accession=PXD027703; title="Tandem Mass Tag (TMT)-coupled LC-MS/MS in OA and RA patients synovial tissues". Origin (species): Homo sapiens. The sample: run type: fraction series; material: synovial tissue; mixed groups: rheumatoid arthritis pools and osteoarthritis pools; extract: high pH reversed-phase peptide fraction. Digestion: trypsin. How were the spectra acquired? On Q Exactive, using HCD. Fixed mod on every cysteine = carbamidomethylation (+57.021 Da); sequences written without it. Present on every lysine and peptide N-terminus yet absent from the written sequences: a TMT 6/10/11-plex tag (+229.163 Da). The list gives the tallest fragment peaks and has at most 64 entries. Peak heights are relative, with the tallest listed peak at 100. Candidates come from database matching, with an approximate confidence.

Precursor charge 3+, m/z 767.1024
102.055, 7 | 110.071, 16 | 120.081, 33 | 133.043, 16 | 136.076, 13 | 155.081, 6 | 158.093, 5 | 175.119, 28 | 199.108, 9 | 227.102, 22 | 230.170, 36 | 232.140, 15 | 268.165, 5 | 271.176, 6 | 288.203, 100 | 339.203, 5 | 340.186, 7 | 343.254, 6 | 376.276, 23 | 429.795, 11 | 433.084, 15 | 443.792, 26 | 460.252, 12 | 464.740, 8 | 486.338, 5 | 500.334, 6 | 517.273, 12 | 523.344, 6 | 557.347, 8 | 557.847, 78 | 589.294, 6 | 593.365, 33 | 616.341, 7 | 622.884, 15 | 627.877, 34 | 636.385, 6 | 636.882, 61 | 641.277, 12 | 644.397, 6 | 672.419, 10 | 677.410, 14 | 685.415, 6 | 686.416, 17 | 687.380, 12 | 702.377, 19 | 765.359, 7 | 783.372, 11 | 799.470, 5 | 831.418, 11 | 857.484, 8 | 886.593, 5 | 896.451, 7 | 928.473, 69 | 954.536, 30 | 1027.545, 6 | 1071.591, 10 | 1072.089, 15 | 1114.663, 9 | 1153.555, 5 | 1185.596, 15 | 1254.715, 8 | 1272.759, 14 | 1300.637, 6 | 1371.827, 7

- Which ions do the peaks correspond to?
  288.203 [y2], 557.847 [b6++], 928.473 [y8], 636.882 [b8++], 230.170 [whole tag], 627.877 [b8-H2O++], 593.365 [b7++], 175.119 [y1], 443.792 [b4++], 227.102 [internal-PE], 702.377 [y6], 686.416 [b9++], 677.410 [b9-H2O++], 1272.759 [b8], 460.252 [y4], 641.277 [internal-PELEGD], 831.418 [y7], 199.108 [internal-PE-CO], 464.740 [y8++], 340.186 [internal-PEL], 102.055 [imm(E)], 1371.827 [b9], 589.294 [y5], 343.254 [b1], 500.334 [b5++], 1027.545 [y9], 271.176 [y2-NH3], 1300.637 [y12], 158.093 [y1-NH3], 799.470 [b11++]

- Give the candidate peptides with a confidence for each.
  LKGEIDASVPELEGDLR - confident

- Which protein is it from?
  Neuroblast differentiation-associated protein AHNAK (AHNAK, Q09666), residues 1795 to 1811.

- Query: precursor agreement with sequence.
  A theoretical m/z of 767.1018 puts the error at +0.7 ppm.

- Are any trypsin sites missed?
  1, after K2.

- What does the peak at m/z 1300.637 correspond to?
  m/z 1300.637 is due to y12, that is, the last 12 residues (DASVPELEGDLR), charge 1+.